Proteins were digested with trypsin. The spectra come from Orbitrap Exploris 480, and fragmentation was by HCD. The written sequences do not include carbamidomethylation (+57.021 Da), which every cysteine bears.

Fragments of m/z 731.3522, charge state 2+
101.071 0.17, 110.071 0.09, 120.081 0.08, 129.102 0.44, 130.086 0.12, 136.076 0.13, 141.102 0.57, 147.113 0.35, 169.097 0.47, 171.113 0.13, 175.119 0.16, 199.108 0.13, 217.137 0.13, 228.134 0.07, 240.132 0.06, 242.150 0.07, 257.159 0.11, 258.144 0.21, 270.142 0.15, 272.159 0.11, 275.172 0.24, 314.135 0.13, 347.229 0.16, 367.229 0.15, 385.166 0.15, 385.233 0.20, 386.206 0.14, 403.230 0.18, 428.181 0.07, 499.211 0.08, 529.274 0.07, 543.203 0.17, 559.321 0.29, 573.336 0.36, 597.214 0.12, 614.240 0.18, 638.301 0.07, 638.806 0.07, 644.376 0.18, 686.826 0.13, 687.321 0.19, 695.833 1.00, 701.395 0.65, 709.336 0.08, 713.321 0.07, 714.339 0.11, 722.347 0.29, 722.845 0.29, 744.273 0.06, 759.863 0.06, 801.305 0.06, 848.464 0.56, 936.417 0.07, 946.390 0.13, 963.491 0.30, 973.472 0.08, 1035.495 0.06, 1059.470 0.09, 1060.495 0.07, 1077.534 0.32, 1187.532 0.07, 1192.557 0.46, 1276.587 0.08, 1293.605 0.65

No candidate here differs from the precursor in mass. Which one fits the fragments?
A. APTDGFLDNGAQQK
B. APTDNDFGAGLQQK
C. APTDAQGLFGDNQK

Chosen: B (APTDNDFGAGLQQK). Matching b and y ions: 12 for A, 19 for B and 10 for C.

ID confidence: near certain, 99%
Peak identities: y1 = 147.113 | y2 = 275.172 | y3 = 403.230 | y5 = 573.336 | y6 = 644.376 | y7 = 701.395 | y8 = 848.464 | y9 = 963.491 | y10 = 1077.534 | y11 = 1192.557 | y12 = 1293.605 | y13++ = 695.833 | b2 = 169.097 | b3 = 270.142 | b5 = 499.211 | b6 = 614.240 | b10 = 946.390 | b11 = 1059.470 | b12 = 1187.532 | y1-H2O = 129.102 | y1-NH3 = 130.086 | y2-H2O = 257.159 | y2-NH3 = 258.144 | y3-NH3 = 386.206 | y10-NH3 = 1060.495 | y12-NH3 = 1276.587 | y12-H2O++ = 638.301 | y13-H2O++ = 686.826 | y13-NH3++ = 687.321 | b6-NH3 = 597.214 | b8-NH3 = 801.305 | a2 = 141.102 | a3 = 242.150 | precursor-H2O++ = 722.347 | precursor-NH3++ = 722.845 | GL internal = 171.113 | PT internal = 199.108 | PTD internal = 314.135 | PTDND internal = 543.203 | imm(Q) = 101.071 | imm(F) = 120.081 | y12-H2O++ isotope = 638.806